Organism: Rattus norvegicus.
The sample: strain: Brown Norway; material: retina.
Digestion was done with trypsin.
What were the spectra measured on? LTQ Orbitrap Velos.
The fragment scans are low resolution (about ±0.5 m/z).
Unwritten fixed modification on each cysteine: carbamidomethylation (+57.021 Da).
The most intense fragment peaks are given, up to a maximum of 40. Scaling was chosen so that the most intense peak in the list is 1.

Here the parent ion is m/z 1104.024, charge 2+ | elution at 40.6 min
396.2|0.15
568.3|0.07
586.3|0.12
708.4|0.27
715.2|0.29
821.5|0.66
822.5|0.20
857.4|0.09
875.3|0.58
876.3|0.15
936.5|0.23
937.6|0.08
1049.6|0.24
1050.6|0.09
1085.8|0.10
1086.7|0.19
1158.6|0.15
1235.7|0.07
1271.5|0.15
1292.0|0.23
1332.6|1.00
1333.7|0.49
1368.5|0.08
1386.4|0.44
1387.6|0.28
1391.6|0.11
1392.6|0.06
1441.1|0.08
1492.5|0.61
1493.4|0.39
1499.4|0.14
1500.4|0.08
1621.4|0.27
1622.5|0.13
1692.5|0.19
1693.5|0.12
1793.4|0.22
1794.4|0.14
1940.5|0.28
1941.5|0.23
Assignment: HEFTAECPSVLDLGFETVR
Certainty: confident, 99%
Modifications: only the fixed ones
Chemical formula: C97H147N25O32S
Monoisotopic mass: 2206.0365 Da
Matched intensity: 82%
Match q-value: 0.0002
Source protein: Beta-crystallin A4 (Cryba4, P56374)
Position in protein: 27-45
Taxon: Rattus norvegicus
Neutral mass: 2206.033 Da
Identified fragments:
b3-H2O 396.2
b5-H2O 568.3
b5 586.3
y6 708.4
b6 715.2
y7 821.5
y7 13C 822.5
b7-H2O 857.4
b7 875.3
b7 13C 876.3
y8 936.5
y8 13C 937.6
y9 1049.6
y9 13C 1050.6
b10 1158.6
y11 1235.7
b11 1271.5
y12 1332.6
y12 13C 1333.7
b12-H2O 1368.5
b12 1386.4
b12 13C 1387.6
y13 1492.5
y13 13C 1493.4
b13 1499.4
b13 13C 1500.4
y14 1621.4
y14 13C 1622.5
y15 1692.5
y15 13C 1693.5